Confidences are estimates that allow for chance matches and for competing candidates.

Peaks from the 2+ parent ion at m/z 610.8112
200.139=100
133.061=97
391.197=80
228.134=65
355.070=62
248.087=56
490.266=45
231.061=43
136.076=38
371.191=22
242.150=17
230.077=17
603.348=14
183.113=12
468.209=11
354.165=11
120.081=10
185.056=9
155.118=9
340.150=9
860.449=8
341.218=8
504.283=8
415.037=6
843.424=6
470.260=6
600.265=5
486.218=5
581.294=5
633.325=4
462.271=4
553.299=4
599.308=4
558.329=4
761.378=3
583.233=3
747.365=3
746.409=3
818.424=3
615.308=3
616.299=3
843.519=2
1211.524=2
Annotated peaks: y1 +N = 133.061; y2 +D = 248.087; b2 +NI = 228.134; b3 +Y = 391.197; b4 +V = 490.266; b5 +L = 603.348; b7 +QE = 860.449; y2-18 = 230.077; y2-17 = 231.061; y5-18 = 600.265; b7-17 = 843.424; a2 = 200.139; a4 = 462.271; int. LQ = 242.150; int. VLQ = 341.218; int. LQE = 371.191; int. VLQE = 470.260; int. QELD = 486.218; int. YVLQ = 504.283; Imm-Y = 136.076
Assignment: NIYVLQELDN
Certainty: 0.99
PTMs: none
Formula: C54H85N13O19
Theoretical neutral mass: 1219.6085 Da
Backbone bonds with an ion: 7 of 9
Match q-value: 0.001
Order not fixed by the main ion series: N1-I2, Q6-E7

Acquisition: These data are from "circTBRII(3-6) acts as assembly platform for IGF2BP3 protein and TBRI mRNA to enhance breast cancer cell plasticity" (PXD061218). The sample analysed here came from Homo sapiens. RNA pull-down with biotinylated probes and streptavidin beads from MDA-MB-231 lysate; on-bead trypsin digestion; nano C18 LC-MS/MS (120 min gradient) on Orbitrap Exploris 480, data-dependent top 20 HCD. Experimental condition: strain: MDA-MB-231; material: cell lysate; extract: RNA pull-down with biotinylated antisense probe, on-bead tryptic digest. The protein sample was treated with trypsin for digestion. Note that the data were acquired on Orbitrap Exploris 480 with HCD fragmentation.